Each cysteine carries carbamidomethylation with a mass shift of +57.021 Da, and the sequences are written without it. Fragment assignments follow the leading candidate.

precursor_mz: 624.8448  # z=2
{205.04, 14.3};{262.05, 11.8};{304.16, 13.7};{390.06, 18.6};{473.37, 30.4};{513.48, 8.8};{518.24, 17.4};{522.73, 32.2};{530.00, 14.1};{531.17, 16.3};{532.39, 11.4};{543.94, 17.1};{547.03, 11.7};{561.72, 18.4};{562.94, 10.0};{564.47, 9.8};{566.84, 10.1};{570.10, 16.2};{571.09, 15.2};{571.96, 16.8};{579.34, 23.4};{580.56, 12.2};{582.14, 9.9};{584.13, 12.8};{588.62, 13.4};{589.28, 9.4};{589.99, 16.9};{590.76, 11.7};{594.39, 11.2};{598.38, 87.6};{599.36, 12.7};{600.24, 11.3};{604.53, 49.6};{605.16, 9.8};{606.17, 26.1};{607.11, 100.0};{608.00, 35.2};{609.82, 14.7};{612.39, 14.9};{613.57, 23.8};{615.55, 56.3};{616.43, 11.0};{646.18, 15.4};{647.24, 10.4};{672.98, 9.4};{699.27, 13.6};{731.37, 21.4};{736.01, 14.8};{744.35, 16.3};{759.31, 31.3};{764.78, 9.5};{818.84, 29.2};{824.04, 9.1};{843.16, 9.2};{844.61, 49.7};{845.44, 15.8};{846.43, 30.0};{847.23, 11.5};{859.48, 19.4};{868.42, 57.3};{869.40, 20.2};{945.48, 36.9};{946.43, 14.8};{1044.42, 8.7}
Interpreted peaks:
262.05 → y2 +DK
390.06 → y3 +K
731.37 → y6 +ILD
846.43 → y7 +D
945.48 → y8 +V
473.37 → y8++
1044.42 → y9 +V
522.73 → y9++
205.04 → b2 +GF
304.16 → b3 +V
518.24 → b5 +VD
744.35 → b7 +IL
859.48 → b8 +D
615.55 → parent-H2O++
946.43 → y8 13C
Peptide candidates: {"GFVVDILDKDK": "firm, 99%"}
Molecular formula: C57H93N13O18; Precursor mass error: -0.9 ppm; Cleavages seen: 7 of 10; Protein match: Uncharacterized protein (A0A220K8M7); Precursor neutral mass: 1247.675 Da; Residues the ladder does not order: G1-F2, D10-K11

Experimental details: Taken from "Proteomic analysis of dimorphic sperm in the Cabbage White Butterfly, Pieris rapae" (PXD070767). The sample was taken from Pieris rapae rapae. Experimental condition: health: wild-caught adult male. The peptides result from digestion with trypsin. The instrument was Orbitrap Fusion Lumos, and the fragmentation method was CID. Low-resolution MS/MS; allow 0.5 m/z on fragment masses.